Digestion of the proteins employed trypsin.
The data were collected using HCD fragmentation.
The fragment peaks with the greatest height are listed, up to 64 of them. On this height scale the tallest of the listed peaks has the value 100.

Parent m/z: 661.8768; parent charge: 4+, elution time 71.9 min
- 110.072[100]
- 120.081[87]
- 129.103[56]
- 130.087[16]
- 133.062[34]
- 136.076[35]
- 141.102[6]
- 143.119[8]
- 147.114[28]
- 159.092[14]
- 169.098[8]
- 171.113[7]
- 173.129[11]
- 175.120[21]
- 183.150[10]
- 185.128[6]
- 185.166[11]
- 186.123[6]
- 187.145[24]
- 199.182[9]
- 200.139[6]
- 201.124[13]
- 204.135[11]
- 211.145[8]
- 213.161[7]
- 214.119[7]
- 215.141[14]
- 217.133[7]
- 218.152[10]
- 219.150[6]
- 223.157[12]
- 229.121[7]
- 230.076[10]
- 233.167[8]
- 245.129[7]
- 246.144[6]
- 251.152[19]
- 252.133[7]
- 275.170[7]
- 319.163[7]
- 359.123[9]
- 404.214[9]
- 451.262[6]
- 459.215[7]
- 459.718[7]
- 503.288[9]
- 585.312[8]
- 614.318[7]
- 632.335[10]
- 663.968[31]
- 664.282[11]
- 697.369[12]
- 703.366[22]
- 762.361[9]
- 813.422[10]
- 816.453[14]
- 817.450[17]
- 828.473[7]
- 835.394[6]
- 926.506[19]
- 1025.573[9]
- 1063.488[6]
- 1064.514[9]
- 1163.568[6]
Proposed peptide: HLSIYTIKNVISLHVLLDYFGAK
Conf.: very strong
Modified residues: none | Molecular formula: C126H198N30O32 | Monoisotopic mass: 2643.4788 Da | Explained intensity: 59% | Bonds covered: 11 of 22 | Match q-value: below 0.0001 | Measured neutral mass: 2643.478 Da | Residues the ladder does not order: H1-L2, S3-I4, T6-I7, K8-H14, L17-D18, Y19-F20
Peak identities:
- 110.072[100] "imm. H"
- 120.081[87] "imm. F"
- 129.103[56] "y1-H2O"
- 130.087[16] "y1-NH3"
- 133.062[34] "unassigned"
- 136.076[35] "imm. Y"
- 141.102[6] "unassigned"
- 143.119[8] "unassigned"
- 147.114[28] "y1"
- 159.092[14] "unassigned"
- 169.098[8] "unassigned"
- 171.113[7] "unassigned"
- 173.129[11] "unassigned"
- 175.120[21] "unassigned"
- 183.150[10] "unassigned"
- 185.128[6] "unassigned"
- 185.166[11] "int VI-CO"
- 186.123[6] "int NV-CO"
- 187.145[24] "int TI-CO"
- 199.182[9] "unassigned"
- 200.139[6] "y2-H2O"
- 201.124[13] "y2-NH3"
- 204.135[11] "unassigned"
- 211.145[8] "unassigned"
- 213.161[7] "int VI"
- 214.119[7] "int NV"
- 215.141[14] "int TI"
- 217.133[7] "b4-H2O^2+"
- 218.152[10] "y2"
- 219.150[6] "unassigned"
- 223.157[12] "a2"
- 229.121[7] "int LD"
- 230.076[10] "unassigned"
- 233.167[8] "unassigned"
- 245.129[7] "unassigned"
- 246.144[6] "unassigned"
- 251.152[19] "b2"
- 252.133[7] "unassigned"
- 275.170[7] "y3"
- 319.163[7] "unassigned"
- 359.123[9] "unassigned"
- 404.214[9] "unassigned"
- 451.262[6] "b4"
- 459.215[7] "unassigned"
- 459.718[7] "unassigned"
- 503.288[9] "unassigned"
- 585.312[8] "y5"
- 614.318[7] "b5"
- 632.335[10] "unassigned"
- 663.968[31] "unassigned"
- 664.282[11] "unassigned"
- 697.369[12] "b6-H2O"
- 703.366[22] "unassigned"
- 762.361[9] "unassigned"
- 813.422[10] "y7"
- 816.453[14] "unassigned"
- 817.450[17] "unassigned"
- 828.473[7] "b7"
- 835.394[6] "unassigned"
- 926.506[19] "y8"
- 1025.573[9] "y9"
- 1063.488[6] "unassigned"
- 1064.514[9] "unassigned"
- 1163.568[6] "unassigned"